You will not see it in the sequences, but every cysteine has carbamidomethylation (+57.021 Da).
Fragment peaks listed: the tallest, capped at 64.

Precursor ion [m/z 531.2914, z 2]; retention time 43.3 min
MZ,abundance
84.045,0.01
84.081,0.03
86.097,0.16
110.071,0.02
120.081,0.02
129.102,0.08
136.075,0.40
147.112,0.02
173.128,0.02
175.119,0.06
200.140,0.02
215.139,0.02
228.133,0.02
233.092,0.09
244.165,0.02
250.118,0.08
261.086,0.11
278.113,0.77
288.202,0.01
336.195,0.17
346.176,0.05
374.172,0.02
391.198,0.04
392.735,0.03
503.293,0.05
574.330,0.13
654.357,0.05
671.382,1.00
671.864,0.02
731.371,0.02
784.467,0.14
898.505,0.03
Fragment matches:
m/z 84.05: immonium Q-NH3
m/z 86.10: immonium L/I
m/z 136.08: immonium Y
m/z 175.12: y(1)
m/z 200.14: int NL-CO
m/z 228.13: int NL
m/z 250.12: a(2)
m/z 261.09: b(2)-NH3
m/z 278.11: b(2)
m/z 288.20: y(2)
m/z 336.20: y(6)++
m/z 374.17: b(3)-NH3
m/z 391.20: b(3)
m/z 392.74: y(7)++
m/z 503.29: y(4)
m/z 574.33: y(5)
m/z 654.36: y(6)-NH3
m/z 671.38: y(6)
m/z 784.47: y(7)
m/z 898.51: y(8)
Call: YNLPASQLR (99%)
PTMs: none | Elemental formula: C47H76N14O14 | Error: +1.6 ppm | Cleavages seen: 7 of 8 | Protein match: m7GpppX diphosphatase (100121865, A0A7M7GFC5) | Location: 256-264 | Neutral mass: 1060.568 Da

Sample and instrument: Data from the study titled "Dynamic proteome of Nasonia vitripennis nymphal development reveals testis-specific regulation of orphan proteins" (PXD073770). Species of origin: Nasonia vitripennis. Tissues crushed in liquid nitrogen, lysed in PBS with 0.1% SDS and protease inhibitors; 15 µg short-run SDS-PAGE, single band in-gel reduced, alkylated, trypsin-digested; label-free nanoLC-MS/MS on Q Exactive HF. For digestion, trypsin was used. The peptides were measured on Q Exactive HF.